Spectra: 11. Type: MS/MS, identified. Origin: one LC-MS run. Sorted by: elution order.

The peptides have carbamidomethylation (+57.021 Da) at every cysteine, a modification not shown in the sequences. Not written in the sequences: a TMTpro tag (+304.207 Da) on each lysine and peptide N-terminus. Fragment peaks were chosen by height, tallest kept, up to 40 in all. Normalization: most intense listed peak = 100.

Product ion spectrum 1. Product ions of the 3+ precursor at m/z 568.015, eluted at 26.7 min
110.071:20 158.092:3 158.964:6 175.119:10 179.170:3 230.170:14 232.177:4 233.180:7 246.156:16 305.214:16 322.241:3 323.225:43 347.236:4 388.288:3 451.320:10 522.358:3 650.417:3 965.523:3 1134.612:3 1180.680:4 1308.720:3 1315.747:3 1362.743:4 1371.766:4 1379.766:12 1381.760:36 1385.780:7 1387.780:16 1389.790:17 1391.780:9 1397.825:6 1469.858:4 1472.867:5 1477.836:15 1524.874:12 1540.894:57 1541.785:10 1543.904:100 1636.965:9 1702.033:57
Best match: KEGEQAK 0.90
Share of listed intensity explained: 17%
Precursor neutral mass: 1701.023 Da
Fragment matches: 1702.033 (precursor) | 305.214 (tag ion) | 451.320 (y1) | 1180.680 (b5) | 965.523 (y6) | 522.358 (y2) | 650.417 (y3)

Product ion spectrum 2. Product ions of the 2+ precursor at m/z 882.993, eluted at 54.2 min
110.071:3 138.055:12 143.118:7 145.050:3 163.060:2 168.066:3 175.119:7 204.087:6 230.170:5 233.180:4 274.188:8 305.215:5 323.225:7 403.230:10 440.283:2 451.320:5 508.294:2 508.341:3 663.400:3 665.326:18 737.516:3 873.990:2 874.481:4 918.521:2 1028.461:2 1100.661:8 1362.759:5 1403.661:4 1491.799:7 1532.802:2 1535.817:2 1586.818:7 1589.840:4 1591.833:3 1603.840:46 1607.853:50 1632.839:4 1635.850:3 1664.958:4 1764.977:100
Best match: KFTDFDEVR 0.99
Share of listed intensity explained: 47%
Precursor neutral mass: 1763.971 Da
Fragment matches: 1764.977 (precursor) | 665.326 (y5) | 403.230 (y3) | 1100.661 (b4) | 274.188 (y2) | 175.119 (y1) | 1491.799 (b7) | 1362.759 (b6) | 305.215 (tag ion) | 874.481 (precursor-NH3 2+) | 737.516 (b1) | 1028.461 (y8) | 873.990 (precursor-H2O 2+)

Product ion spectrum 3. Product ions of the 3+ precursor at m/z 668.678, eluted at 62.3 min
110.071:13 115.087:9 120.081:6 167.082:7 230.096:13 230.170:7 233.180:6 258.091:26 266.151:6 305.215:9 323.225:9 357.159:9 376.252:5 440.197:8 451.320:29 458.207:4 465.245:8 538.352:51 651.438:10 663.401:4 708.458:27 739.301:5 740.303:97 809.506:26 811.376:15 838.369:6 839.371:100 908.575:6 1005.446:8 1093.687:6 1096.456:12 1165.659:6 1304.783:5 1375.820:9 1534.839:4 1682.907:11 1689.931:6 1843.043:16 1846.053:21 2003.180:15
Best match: CCDVPCVTGLSK 0.99
Share of listed intensity explained: 70%
Precursor neutral mass: 2003.012 Da
Fragment matches: 839.371 (b4) | 740.303 (b3) | 538.352 (y2) | 451.320 (y1) | 708.458 (y4) | 809.506 (y5) | 258.091 (PC internal) | 811.376 (a4) | 230.096 (PC-CO internal) | 1096.456 (b6) | 651.438 (y3) | 305.215 (tag ion) | 357.159 (VPC internal) | 465.245 (b1) | 908.575 (y6) | 1165.659 (y8) | 458.207 (PCVT internal)

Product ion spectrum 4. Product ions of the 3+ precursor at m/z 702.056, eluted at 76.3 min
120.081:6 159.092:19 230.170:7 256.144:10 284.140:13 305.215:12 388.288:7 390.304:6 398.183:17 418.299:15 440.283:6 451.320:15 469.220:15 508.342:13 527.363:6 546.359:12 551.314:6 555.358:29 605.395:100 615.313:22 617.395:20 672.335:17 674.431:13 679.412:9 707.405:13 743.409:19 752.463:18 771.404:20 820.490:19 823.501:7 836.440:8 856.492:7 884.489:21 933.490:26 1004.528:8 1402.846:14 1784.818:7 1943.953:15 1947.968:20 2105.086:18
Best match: M(+15.99)YGVLPWNAFPGK 0.99
Share of listed intensity explained: 61%
Precursor neutral mass: 2103.146 Da
Fragment matches: 605.395 (y3) | 615.313 (b2) | 884.489 (b5) | 771.404 (b4) | 820.490 (b5-CH4SO) | 743.409 (a4) | 159.092 (Imm-W) | 752.463 (y4) | 398.183 (PWN internal) | 672.335 (b3) | 451.320 (y1) | 469.220 (PWNA internal) | 284.140 (PW internal) | 707.405 (b4-CH4SO) | 508.342 (y2) | 305.215 (tag ion) | 256.144 (PW-CO internal) | 856.492 (a5) | 823.501 (y5) | 551.314 (b2-CH4SO) | 120.081 (Imm-F)

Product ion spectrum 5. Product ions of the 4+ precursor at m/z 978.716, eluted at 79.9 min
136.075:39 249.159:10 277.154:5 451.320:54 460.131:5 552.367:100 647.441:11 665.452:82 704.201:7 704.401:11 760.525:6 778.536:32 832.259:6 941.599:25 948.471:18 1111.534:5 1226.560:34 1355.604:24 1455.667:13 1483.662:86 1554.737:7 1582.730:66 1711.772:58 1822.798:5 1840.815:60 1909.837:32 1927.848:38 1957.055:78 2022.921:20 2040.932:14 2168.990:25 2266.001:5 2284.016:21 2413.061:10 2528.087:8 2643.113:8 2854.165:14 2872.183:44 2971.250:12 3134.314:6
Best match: RQDEDYDEQVEESLQDEDDNDVYILTK 0.99
Share of listed intensity explained: 92%
Precursor neutral mass: 3910.835 Da
Fragment matches: 552.367 (y2) | 1483.662 (b9) | 665.452 (y3) | 1582.730 (b10) | 1840.815 (b12) | 1711.772 (b11) | 451.320 (y1) | 2872.183 (b21) | 136.075 (Imm-Y) | 1927.848 (b13) | 1226.560 (b7) | 1909.837 (b13-H2O) | 778.536 (y4) | 2168.990 (b15) | 941.599 (y5) | 1355.604 (b8) | 2284.016 (b16) | 2022.921 (b14-H2O) | 948.471 (b5) | 2040.932 (b14) | 2854.165 (b21-H2O) | 1455.667 (a9) | 2971.250 (b22) | 647.441 (y3-H2O) | 704.401 (b3) | 2413.061 (b17) | 249.159 (YI-CO internal) | 2528.087 (b18) | 2643.113 (b19) | 1554.737 (a10) | 760.525 (y4-H2O) | 3134.314 (b23) | 460.131 (DDND internal) | 1111.534 (b6) | 1822.798 (b12-H2O) | 277.154 (YI internal) | 2266.001 (b16-H2O)

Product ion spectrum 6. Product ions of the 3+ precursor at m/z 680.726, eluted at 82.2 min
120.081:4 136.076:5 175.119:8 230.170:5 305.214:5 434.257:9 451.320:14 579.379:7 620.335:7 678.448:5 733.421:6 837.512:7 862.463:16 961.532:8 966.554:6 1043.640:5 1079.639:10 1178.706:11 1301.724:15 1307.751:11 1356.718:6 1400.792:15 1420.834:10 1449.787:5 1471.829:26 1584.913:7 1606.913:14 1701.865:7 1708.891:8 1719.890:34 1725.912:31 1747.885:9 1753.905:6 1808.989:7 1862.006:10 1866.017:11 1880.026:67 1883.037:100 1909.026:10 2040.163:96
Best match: EWLEVLEETKR 0.99
Share of listed intensity explained: 35%
Precursor neutral mass: 2039.156 Da
Fragment matches: 2040.163 (precursor) | 862.463 (b4) | 1606.913 (y10) | 1307.751 (y8) | 1178.706 (y7) | 1079.639 (y6) | 1420.834 (y9) | 434.257 (b1) | 961.532 (b5) | 175.119 (y1) | 837.512 (y4) | 620.335 (b2) | 733.421 (b3) | 966.554 (y5) | 305.214 (tag ion)

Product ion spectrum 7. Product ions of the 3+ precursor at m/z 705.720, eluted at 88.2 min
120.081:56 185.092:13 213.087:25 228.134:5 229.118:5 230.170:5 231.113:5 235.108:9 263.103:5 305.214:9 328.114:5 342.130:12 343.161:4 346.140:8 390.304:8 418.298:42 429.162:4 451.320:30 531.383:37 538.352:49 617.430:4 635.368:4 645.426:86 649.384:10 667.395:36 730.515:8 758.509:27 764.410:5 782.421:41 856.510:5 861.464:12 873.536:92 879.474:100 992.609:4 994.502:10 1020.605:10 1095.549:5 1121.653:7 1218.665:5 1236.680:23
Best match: LINIDFTDPDESK 0.99
Share of listed intensity explained: 97%
Precursor neutral mass: 2114.138 Da
Fragment matches: 879.474 (y5) | 873.536 (b5) | 645.426 (b3) | 120.081 (Imm-F) | 538.352 (y2) | 418.298 (b1) | 782.421 (y4) | 531.383 (b2) | 667.395 (y3) | 451.320 (y1) | 758.509 (b4) | 213.087 (DP internal) | 1236.680 (b8) | 185.092 (DP-CO internal) | 342.130 (PDE internal) | 861.464 (y5-H2O) | 994.502 (y6) | 649.384 (y3-H2O) | 1020.605 (b6) | 235.108 (DF-CO internal) | 305.214 (tag ion) | 390.304 (a1) | 730.515 (a4) | 1121.653 (b7) | 856.510 (b5-NH3) | 328.114 (DPD internal) | 229.118 (ID internal) | 228.134 (IN internal) | 764.410 (y4-H2O) | 1218.665 (b8-H2O) | 263.103 (DF internal) | 1095.549 (y7) | 429.162 (TDPD internal) | 343.161 (NID internal) | 992.609 (a6) | 617.430 (a3)

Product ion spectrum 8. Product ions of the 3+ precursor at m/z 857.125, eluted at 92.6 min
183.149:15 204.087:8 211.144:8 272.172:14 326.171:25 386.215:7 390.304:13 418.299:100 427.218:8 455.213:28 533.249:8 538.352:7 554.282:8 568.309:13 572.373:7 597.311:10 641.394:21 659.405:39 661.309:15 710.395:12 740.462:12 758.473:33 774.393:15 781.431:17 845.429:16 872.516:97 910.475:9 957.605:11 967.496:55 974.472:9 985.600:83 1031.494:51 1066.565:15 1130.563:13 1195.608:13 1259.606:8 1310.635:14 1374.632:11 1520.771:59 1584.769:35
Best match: IPGSVNIPLDEVGEALQM(+15.99)NPR 0.99
Share of listed intensity explained: 98%
Precursor neutral mass: 2568.353 Da
Fragment matches: 418.299 (b1) | 872.516 (b6) | 985.600 (b7) | 1520.771 (y14-CH4SO) | 967.496 (y9-CH4SO) | 1031.494 (y9) | 659.405 (b4) | 1584.769 (y14) | 758.473 (b5) | 455.213 (PLDE internal) | 326.171 (PLD internal) | 641.394 (b4-H2O) | 781.431 (y7-CH4SO) | 845.429 (y7) | 1066.565 (y10-CH4SO) | 183.149 (IP-CO internal) | 661.309 (y5) | 774.393 (y6) | 1310.635 (y12-CH4SO) | 272.172 (y2) | 1130.563 (y10) | 568.309 (PGSVNI internal) | 390.304 (a1) | 1195.608 (y11-CH4SO) | 710.395 (y6-CH4SO) | 740.462 (b5-H2O) | 1374.632 (y12) | 957.605 (a7) | 597.311 (y5-CH4SO) | 910.475 (y8-CH4SO) | 974.472 (y8) | 533.249 (y4) | 211.144 (IP internal) | 1259.606 (y11) | 554.282 (PLDEV internal) | 572.373 (b3) | 386.215 (y3)

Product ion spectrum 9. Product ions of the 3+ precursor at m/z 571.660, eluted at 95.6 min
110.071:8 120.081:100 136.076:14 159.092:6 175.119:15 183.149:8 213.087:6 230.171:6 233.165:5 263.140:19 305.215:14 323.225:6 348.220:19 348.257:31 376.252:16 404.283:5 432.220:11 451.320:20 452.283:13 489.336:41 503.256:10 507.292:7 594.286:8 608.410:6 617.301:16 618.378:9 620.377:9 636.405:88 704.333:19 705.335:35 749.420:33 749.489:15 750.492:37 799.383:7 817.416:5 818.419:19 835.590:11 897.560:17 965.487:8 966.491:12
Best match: AIFIFLSNAGAER 0.99
Share of listed intensity explained: 53%
Precursor neutral mass: 1711.958 Da
Fragment matches: 120.081 (Imm-F) | 636.405 (b3) | 489.336 (b2) | 348.257 (a1) | 704.333 (y7) | 617.301 (y6) | 376.252 (b1) | 749.489 (b4) | 175.119 (y1) | 305.215 (tag ion) | 432.220 (y4) | 503.256 (y5) | 608.410 (a3) | 817.416 (y8)

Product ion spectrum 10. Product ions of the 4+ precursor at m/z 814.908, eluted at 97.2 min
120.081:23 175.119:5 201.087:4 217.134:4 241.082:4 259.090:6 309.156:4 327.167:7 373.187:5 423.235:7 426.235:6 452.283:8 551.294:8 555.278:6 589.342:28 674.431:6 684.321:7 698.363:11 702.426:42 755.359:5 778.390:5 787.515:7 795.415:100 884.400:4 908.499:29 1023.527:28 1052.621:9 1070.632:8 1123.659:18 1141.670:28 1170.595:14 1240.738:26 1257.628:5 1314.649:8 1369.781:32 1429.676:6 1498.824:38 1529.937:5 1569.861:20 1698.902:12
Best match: FHLLPGTAVEEAEEDGSFDLPFQFTR 0.99
Share of listed intensity explained: 94%
Precursor neutral mass: 3255.603 Da
Fragment matches: 795.415 (y6) | 702.426 (b3) | 1498.824 (b11) | 1369.781 (b10) | 908.499 (y7) | 1023.527 (y8) | 589.342 (b2) | 1141.670 (b8) | 1240.738 (b9) | 120.081 (Imm-F) | 1569.861 (b12) | 1123.659 (b8-H2O) | 1170.595 (y9) | 1698.902 (b13) | 698.363 (y5) | 1052.621 (b7-H2O) | 1070.632 (b7) | 551.294 (y4) | 1314.649 (y11) | 452.283 (b1) | 327.167 (PGTA internal) | 423.235 (y3) | 555.278 (PGTAVE internal) | 426.235 (PGTAV internal) | 259.090 (EE internal) | 674.431 (a3) | 1429.676 (y12) | 778.390 (y6-NH3) | 373.187 (PFQ internal) | 1257.628 (y10) | 175.119 (y1) | 201.087 (EA internal) | 241.082 (EE-H2O internal)

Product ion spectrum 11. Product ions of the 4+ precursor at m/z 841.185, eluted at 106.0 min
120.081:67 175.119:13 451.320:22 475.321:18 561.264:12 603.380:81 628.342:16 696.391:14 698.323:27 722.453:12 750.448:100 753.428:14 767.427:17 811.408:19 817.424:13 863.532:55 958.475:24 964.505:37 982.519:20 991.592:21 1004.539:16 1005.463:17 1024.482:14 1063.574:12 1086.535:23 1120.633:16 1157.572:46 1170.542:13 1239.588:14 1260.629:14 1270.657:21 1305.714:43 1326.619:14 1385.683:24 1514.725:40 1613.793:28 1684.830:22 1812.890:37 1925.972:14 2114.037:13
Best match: GIQFLQEQGMLGAAVEDIAQFLHQEER 0.99
Share of listed intensity explained: 74%
Precursor neutral mass: 3360.711 Da
Fragment matches: 750.448 (b4) | 603.380 (b3) | 120.081 (Imm-F) | 863.532 (b5) | 1157.572 (y9) | 1305.714 (b9) | 1514.725 (y12) | 1812.890 (y16) | 1613.793 (y13) | 698.323 (y5) | 1385.683 (y11) | 958.475 (y7) | 1086.535 (y8) | 1684.830 (y14) | 1270.657 (y10) | 991.592 (b6) | 811.408 (y6) | 475.321 (b2) | 1120.633 (b7) | 1925.972 (y17) | 175.119 (y1) | 2114.037 (y19) | 722.453 (a4) | 561.264 (y4)
Likely also present: DLYANTVLSGGTTMYPGIADR, charge 3, m/z 840.43; its peaks: 628.342 (y6) | 696.391 (b3) | 767.427 (b4) | 982.519 (b6)

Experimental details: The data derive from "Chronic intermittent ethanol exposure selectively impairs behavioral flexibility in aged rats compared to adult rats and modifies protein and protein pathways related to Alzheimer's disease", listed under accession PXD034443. The biological source of the sample is Rattus norvegicus. Recorded for this sample: material: hippocampus; time: aged (70 weeks old at start); tmt mix: ethanol gavage and water gavage rats; fraction: 4. The protein sample was treated with trypsin for digestion. Instrument | Q Exactive HF.